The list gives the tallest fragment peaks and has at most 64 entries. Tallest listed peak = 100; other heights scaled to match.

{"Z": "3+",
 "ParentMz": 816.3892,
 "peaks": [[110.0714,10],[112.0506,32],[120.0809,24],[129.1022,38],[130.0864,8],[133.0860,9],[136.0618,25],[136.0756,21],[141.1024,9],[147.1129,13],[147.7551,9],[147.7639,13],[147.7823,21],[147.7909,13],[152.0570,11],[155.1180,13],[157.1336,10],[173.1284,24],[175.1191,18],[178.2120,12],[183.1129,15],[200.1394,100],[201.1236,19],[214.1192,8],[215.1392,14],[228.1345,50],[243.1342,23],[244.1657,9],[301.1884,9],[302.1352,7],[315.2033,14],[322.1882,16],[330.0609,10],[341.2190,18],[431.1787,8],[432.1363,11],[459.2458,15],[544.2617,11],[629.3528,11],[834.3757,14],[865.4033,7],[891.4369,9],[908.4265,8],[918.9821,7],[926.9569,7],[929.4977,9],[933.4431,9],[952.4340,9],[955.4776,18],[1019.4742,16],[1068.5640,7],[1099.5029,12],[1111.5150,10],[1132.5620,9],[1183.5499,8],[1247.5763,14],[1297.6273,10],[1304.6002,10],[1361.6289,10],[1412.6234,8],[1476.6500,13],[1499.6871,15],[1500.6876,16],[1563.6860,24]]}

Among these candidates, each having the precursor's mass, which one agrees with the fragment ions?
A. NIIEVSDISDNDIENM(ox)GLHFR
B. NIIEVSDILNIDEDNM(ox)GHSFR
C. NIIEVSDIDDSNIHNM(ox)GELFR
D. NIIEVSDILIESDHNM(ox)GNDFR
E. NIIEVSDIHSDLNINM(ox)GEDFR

Option A.

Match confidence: 99%
Ion assignments: 200.1394 [a2+], 228.1345 [b2+], 120.0809 [immonium F], 1563.6860 [y13+], 175.1191 [y1+], 341.2190 [b3+], 955.4776 [y8-CH4SO+], 1019.4742 [y8+], 1500.6876 [y13-CH4SO+ 13C], 322.1882 [y2+], 459.2458 [y3+], 1499.6871 [y13-CH4SO+], 1247.5763 [y10+], 1476.6500 [y12+], 629.3528 [y5+], 432.1363 [int(SDND)], 110.0714 [immonium H], 1297.6273 [y11-CH4SO+], 1361.6289 [y11+], 1132.5620 [y9+], 431.1787 [int(EVSD)], 1183.5499 [b11-NH3+], 1068.5640 [y9-CH4SO+], 302.1352 [int(VSD)]